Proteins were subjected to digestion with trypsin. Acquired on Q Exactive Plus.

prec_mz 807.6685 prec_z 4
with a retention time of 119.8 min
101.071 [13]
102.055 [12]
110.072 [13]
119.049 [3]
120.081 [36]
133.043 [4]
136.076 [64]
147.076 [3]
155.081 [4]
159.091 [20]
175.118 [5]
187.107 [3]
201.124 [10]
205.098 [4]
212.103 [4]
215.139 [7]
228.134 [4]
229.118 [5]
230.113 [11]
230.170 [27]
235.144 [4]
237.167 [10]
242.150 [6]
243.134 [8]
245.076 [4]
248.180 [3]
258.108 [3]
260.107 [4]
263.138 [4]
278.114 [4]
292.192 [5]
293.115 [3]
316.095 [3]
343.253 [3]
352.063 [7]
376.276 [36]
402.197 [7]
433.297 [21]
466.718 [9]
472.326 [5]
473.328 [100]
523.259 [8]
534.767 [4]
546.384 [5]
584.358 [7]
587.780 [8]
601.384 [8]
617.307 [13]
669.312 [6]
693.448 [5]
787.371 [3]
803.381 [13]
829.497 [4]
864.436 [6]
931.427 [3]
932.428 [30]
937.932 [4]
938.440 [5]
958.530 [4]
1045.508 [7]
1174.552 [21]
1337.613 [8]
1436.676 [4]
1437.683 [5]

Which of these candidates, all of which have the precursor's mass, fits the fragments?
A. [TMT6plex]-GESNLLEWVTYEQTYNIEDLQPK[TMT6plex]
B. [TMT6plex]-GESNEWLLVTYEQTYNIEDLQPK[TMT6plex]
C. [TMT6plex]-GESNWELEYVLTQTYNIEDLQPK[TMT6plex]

Answer: C ([TMT6plex]-GESNWELEYVLTQTYNIEDLQPK[TMT6plex]). Matched b and y ions by option: 7 for A, 9 for B and 13 for C.

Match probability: 99%
Explained peaks: 101.071 is imm(Q) | 102.055 is imm(E) | 136.076 is imm(Y) | 159.091 is imm(W) | 201.124 is DL-28 internal | 212.103 is TQ-18 internal | 215.139 is LT internal | 228.134 is NI internal | 229.118 is DL internal | 230.113 is TQ internal | 230.170 is intact tag | 235.144 is YV-28 internal | 237.167 is y2^2+ | 242.150 is LQ internal | 243.134 is EL internal | 245.076 is ED internal | 263.138 is YV internal | 278.114 is YN internal | 376.276 is y1 | 473.328 is y2 | 584.358 is y3-17 | 601.384 is y3 | 617.307 is b4 | 803.381 is b5 | 829.497 is y5 | 932.428 is b6 | 958.530 is y6 | 1045.508 is b7 | 1174.552 is b8 | 1337.613 is b9 | 1436.676 is b10 | 1437.683 is b10 13C